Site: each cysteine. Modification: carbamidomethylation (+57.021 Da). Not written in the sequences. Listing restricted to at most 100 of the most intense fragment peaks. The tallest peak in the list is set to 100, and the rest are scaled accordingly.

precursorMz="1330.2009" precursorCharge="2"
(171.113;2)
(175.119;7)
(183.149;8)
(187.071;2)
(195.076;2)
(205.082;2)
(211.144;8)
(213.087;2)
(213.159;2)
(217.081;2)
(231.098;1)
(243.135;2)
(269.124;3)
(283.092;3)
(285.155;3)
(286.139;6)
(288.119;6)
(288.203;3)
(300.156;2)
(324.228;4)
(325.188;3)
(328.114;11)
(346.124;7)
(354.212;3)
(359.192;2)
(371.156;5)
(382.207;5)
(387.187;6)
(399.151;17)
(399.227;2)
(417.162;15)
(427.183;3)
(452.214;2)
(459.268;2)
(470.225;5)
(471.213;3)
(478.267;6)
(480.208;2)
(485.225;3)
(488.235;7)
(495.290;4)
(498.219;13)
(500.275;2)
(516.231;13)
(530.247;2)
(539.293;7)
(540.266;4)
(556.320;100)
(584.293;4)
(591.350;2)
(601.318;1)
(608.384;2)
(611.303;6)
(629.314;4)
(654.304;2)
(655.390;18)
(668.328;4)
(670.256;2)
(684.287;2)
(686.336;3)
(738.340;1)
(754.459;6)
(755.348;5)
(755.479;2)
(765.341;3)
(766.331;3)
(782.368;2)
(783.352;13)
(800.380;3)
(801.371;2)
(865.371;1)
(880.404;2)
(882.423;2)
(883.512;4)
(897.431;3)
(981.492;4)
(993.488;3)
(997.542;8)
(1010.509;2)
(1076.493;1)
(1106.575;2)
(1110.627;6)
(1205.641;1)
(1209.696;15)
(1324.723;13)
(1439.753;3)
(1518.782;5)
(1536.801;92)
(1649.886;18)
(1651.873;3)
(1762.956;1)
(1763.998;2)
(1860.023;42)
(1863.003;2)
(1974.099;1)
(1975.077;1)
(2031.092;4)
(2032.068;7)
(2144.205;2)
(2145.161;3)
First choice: ETDAVLGNPILPDDVLNEVVPGNIR
How sure: 99%
Elemental formula: C116H191N31O40 | Calculated mass: 2658.3865 Da | Precursor mass error: +0.3 ppm | Bond coverage: 21 of 24
Interpreted peaks:
mz,ion
556.32,y5
1536.80,y14
1860.02,y17
1649.89,y15
655.39,y6
399.15,b4-H2O
417.16,b4
1209.70,y11
498.22,b5-H2O
1324.72,y12
783.35,b8-NH3
516.23,b5
328.11,b3-H2O
997.54,y9
211.14,int(PI)
183.15,int(PI-CO)
175.12,y1
488.24,a5
346.12,b3
539.29,y5-NH3
288.12,int(TDA)
1110.63,y10
387.19,int(TDAV)
286.14,int(DAV)
611.30,b6-H2O
754.46,y7
1518.78,y14-H2O
382.21,int(LGNP)
324.23,int(PIL)
2031.09,y19
629.31,b6
668.33,b7-H2O
540.27,int(PDDVL)
800.38,b8
325.19,int(NPI)
269.12,int(GNP)
427.18,int(PDDV)
1439.75,y13
993.49,b10-NH3
288.20,y2
285.16,int(LGN)
897.43,b9
686.34,b7
213.09,b2-H2O
1106.58,b11-NH3
171.11,int(AV)
187.07,int(DA)
213.16,int(VL)
459.27,y4
399.23,int(DAVL)
782.37,b8-H2O
880.40,b9-NH3
1010.51,b10
217.08,int(TD)
601.32,a6
1762.96,y16
231.10,b2

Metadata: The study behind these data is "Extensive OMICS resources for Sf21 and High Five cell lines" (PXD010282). Organisms in this study: Spodoptera frugiperda and Trichoplusia ni. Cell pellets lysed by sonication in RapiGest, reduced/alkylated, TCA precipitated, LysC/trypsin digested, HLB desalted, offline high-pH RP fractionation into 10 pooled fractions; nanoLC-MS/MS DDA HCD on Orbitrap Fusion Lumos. Sample conditions: strain: Sf21; material: cells; extract: tryptic peptides, high pH reversed-phase prefractionated; method: MaxQuant Andromeda peak list, HCD FTMS. Enzyme used for proteolysis: trypsin. These are deconvoluted peaks, so an ion of higher charge, the precursor included, can appear at its 1+ m/z.